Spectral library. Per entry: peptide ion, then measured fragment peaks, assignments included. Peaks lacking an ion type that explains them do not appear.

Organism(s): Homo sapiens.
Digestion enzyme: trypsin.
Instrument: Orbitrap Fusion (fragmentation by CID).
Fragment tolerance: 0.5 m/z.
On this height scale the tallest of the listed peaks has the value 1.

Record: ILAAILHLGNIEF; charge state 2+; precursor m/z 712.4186
```text
* mz:277.1 | y:0.125 | id:y2-H2O+
* mz:295.2 | y:0.078 | id:y2+
* mz:369.2 | y:0.065 | id:b4+
* mz:408.2 | y:0.051 | id:y3+
* mz:454.3 | y:0.036 | id:a5+
* mz:482.3 | y:0.084 | id:b5+
* mz:505.2 | y:0.028 | id:y4-NH3+
* mz:509.0 | y:0.085 | id:b10++
* mz:565.6 | y:0.210 | id:b11++
* mz:579.3 | y:0.033 | id:y5+
* mz:595.4 | y:0.069 | id:b6+
* mz:630.1 | y:1.000 | id:b12++
* mz:692.4 | y:0.053 | id:y6+
* mz:693.5 | y:0.029 | id:y6+ 13C
* mz:732.6 | y:0.035 | id:b7+
* mz:829.4 | y:0.081 | id:y7+
* mz:830.3 | y:0.031 | id:y7+ 13C
* mz:845.6 | y:0.056 | id:b8+
* mz:846.6 | y:0.028 | id:b8+ 13C
* mz:902.6 | y:0.030 | id:b9+
* mz:942.5 | y:0.139 | id:y8+
* mz:943.5 | y:0.059 | id:y8+ 13C
* mz:1016.7 | y:0.118 | id:b10+
* mz:1055.7 | y:0.064 | id:y9+
* mz:1056.7 | y:0.040 | id:y9+ 13C
* mz:1126.7 | y:0.050 | id:y10+
* mz:1127.7 | y:0.028 | id:y10+ 13C
* mz:1129.8 | y:0.394 | id:b11+
* mz:1130.8 | y:0.264 | id:b11+ 13C
* mz:1197.7 | y:0.065 | id:y11+
* mz:1198.8 | y:0.041 | id:y11+ 13C
* mz:1258.8 | y:0.033 | id:b12+
```
Posterior probability: 99%